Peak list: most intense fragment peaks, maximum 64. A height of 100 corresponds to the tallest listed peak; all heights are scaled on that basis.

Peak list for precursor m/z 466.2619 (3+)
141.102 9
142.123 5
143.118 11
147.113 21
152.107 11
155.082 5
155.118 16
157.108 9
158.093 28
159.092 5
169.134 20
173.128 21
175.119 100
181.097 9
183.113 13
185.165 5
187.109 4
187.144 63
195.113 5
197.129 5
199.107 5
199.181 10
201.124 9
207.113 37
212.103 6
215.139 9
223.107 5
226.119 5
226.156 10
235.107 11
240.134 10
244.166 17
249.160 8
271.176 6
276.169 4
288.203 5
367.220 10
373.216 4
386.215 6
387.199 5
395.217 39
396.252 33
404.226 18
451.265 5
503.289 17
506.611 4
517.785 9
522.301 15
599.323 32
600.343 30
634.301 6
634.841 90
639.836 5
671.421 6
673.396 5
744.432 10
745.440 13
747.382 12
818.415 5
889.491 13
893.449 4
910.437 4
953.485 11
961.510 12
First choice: KAYQDRLAYLR
ID confidence: high
Alternatives: none in contention
Mods: none
Chemical formula: C63H101N19O17
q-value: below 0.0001
Stretches of unproven order: Q4-D5, R6-L7
Peak identities:
141.102 9 ?
142.123 5 ?
143.118 11 ?
147.113 21 ?
152.107 11 ?
155.082 5 ?
155.118 16 ?
157.108 9 y1-H2O
158.093 28 y1-NH3
159.092 5 ?
169.134 20 ?
173.128 21 ?
175.119 100 y1
181.097 9 ?
183.113 13 b2-NH3
185.165 5 ?
187.109 4 ?
187.144 63 ?
195.113 5 ?
197.129 5 ?
199.107 5 ?
199.181 10 ?
201.124 9 ?
207.113 37 ?
212.103 6 ?
215.139 9 ?
223.107 5 ?
226.119 5 ?
226.156 10 ?
235.107 11 ?
240.134 10 ?
244.166 17 ?
249.160 8 ?
271.176 6 y2-NH3
276.169 4 ?
288.203 5 y2
367.220 10 ?
373.216 4 ?
386.215 6 ?
387.199 5 ?
395.217 39 ?
396.252 33 y6²⁺
404.226 18 ?
451.265 5 y3
503.289 17 ?
506.611 4 ?
517.785 9 y8²⁺
522.301 15 y4
599.323 32 y9²⁺
600.343 30 ?
634.301 6 ?
634.841 90 y10²⁺
639.836 5 ?
671.421 6 ?
673.396 5 ?
744.432 10 ?
745.440 13 ?
747.382 12 ?
818.415 5 ?
889.491 13 y7-NH3
893.449 4 ?
910.437 4 ?
953.485 11 ?
961.510 12 ?

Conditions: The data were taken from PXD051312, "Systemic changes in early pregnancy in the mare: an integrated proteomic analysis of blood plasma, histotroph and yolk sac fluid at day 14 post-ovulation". Species sampled: Equus caballus. The proteins had been digested by trypsin. Fragmentation | HCD.